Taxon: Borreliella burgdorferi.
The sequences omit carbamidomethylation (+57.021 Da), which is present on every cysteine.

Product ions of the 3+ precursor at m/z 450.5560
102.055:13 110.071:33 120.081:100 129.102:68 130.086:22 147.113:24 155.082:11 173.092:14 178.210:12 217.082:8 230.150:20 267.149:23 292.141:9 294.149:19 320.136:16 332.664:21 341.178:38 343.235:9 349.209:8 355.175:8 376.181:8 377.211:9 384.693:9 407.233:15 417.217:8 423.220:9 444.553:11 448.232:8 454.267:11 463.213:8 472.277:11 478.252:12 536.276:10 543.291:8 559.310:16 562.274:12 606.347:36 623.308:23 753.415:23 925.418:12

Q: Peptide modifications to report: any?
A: Yes, the following: oxidation on M10.

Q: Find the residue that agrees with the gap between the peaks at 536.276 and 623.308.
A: gap=87.032; residue=serine (S); residue mass=87.032

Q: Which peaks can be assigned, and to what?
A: 147.11 = y1 +K; 294.15 = y2 +M[Oxidation]; 407.23 = y3 +I; 536.28 = y4 +E; 623.31 = y5 +S; 129.10 = y1-H2O; 130.09 = y1-NH3; 230.15 = y2-CH4SO; 343.24 = y3-CH4SO; 472.28 = y4-CH4SO; 559.31 = y5-CH4SO; 320.14 = b3-H2O; 448.23 = b4-H2O; 562.27 = b5-H2O; 355.18 = b6-H2O++; 925.42 = b8-H2O; 463.21 = b8-H2O++; 102.06 = a1; 173.09 = a2; 444.55 = parent-H2O+++; 217.08 = internal-SE; 110.07 = immonium H; 120.08 = immonium F

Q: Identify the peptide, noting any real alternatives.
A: EAHKNFSEIM[Oxidation]K, high, 99%

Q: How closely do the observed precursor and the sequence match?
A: With a calculated m/z of 450.5555, the error comes to +1.2 ppm.

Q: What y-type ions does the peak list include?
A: y1, y2, y3, y4 and y5.

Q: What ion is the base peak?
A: The signal at m/z 120.081 is annotated immonium F: the immonium ion of phenylalanine.

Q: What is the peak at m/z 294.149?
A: The annotation at m/z 294.149 is y2, which stands for the last 2 residues (MK), charge 1+.